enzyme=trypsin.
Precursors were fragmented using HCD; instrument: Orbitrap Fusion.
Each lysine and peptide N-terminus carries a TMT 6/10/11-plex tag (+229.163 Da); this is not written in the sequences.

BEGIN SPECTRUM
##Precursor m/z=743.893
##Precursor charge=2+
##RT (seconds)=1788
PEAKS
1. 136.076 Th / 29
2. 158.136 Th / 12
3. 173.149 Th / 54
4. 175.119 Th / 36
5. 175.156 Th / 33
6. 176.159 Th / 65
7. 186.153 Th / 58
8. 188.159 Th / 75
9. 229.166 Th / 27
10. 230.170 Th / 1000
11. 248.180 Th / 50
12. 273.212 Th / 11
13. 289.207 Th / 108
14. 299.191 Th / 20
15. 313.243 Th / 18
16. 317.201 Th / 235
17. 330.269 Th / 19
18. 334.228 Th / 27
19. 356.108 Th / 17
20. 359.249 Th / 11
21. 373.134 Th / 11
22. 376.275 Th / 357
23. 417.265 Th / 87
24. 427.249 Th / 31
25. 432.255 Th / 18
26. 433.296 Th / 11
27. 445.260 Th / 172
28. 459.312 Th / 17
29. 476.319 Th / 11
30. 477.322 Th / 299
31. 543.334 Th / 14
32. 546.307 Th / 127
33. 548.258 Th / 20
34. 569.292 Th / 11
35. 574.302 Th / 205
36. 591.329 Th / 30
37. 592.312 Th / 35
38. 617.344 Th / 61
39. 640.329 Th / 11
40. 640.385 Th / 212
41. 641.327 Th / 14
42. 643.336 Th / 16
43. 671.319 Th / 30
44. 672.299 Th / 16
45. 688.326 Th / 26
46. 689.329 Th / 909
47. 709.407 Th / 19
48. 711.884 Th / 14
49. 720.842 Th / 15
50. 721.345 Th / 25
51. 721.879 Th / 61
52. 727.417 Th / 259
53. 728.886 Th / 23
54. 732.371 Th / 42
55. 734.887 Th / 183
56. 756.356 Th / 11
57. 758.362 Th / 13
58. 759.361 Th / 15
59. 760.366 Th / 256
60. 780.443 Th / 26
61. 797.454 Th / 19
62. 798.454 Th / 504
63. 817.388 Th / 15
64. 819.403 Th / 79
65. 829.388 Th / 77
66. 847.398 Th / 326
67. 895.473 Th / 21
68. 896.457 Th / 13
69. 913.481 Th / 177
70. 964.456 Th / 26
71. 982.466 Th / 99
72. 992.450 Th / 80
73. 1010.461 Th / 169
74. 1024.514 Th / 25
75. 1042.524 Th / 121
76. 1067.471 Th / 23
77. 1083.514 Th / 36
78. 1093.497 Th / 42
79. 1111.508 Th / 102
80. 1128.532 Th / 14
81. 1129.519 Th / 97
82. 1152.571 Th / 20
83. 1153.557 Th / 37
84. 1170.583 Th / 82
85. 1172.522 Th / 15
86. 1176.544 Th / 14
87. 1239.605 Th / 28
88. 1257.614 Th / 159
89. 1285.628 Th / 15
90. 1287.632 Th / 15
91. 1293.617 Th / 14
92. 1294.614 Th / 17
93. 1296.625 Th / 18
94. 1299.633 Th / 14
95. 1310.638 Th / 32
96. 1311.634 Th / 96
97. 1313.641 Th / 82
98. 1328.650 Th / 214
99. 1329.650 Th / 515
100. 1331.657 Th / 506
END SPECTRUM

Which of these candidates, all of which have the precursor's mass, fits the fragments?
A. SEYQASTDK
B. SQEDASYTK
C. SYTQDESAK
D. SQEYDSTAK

The peptide is SQEDASYTK (B).

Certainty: firm
Peak labels: 376.28 y1 | 477.32 y2 | 640.39 y3 | 727.42 y4 | 798.45 y5 | 913.48 y6 | 1042.52 y7 | 1170.58 y8 | 317.20 b1 | 445.26 b2 | 574.30 b3 | 689.33 b4 | 760.37 b5 | 847.40 b6 | 1010.46 b7 | 1111.51 b8 | 359.25 y1-NH3 | 459.31 y2-H2O | 709.41 y4-H2O | 780.44 y5-H2O | 895.47 y6-H2O | 896.46 y6-NH3 | 1024.51 y7-H2O | 1152.57 y8-H2O | 1153.56 y8-NH3 | 427.25 b2-H2O | 671.32 b4-H2O | 672.30 b4-NH3 | 829.39 b6-H2O | 992.45 b7-H2O | 1093.50 b8-H2O | 289.21 a1 | 417.27 a2 | 546.31 a3 | 732.37 a5 | 819.40 a6 | 982.47 a7 | 1083.51 a8 | 734.89 precursor-H2O(2+) | 373.13 QED internal | 136.08 Imm-Y | 230.17 tag ion